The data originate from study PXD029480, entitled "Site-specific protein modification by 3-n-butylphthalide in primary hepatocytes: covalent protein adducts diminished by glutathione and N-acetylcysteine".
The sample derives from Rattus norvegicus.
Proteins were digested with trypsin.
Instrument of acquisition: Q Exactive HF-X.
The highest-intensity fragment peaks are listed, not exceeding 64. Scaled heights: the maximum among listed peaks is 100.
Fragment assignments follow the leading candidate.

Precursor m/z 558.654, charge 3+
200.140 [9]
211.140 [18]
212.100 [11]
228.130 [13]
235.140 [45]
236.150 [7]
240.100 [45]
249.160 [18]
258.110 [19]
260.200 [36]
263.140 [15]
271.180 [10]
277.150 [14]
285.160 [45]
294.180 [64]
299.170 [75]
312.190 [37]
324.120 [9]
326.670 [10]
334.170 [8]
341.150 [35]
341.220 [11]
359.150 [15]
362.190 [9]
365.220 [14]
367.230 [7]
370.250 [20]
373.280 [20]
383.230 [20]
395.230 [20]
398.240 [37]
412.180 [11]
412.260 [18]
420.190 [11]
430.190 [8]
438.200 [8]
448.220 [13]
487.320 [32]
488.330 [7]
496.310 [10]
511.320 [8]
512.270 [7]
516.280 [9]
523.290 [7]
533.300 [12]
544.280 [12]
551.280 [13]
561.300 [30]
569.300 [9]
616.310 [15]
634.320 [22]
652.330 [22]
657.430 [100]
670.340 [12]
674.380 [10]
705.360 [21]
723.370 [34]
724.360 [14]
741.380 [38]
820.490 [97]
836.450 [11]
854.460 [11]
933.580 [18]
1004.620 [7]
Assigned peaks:
y2 +IK 260.20
y3 +L 373.28
y4 +N 487.32
y6 +VA 657.43
y7 +Y 820.49
y8 +L 933.58
y9 +A 1004.62
b2 +EQ 258.11
b3 +T 359.15
b5 +PL 569.30
b6 +T 670.34
b7 +A 741.38
b8 +L 854.46
b2-H2O 240.10
b3-H2O 341.15
b4-H2O 438.20
b5-H2O 551.28
b6-H2O 652.33
b7-H2O 723.37
b7-NH3 724.36
b8-H2O 836.45
YV internal 263.14
TPL-H2O internal 294.18
ANL internal 299.17
TPL internal 312.19
NLI internal 341.22
PLTA internal 383.23
VANL internal 398.24
YVAN internal 448.22
PLTAL internal 496.31
ID: EQTPLTALYVANLIK
Est. probability: 0.99
Next best: none in contention
Elemental formula: C77H128N18O23 | Explained intensity: 64% | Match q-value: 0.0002 | From protein: Aldehyde dehydrogenase, mitochondrial (Aldh2, P11884) | Observed mass: 1672.940 Da | Specificity: one end was not made by the enzyme | Order taken from the database: E1-Q2, P4-L5, V10-A11, I14-K15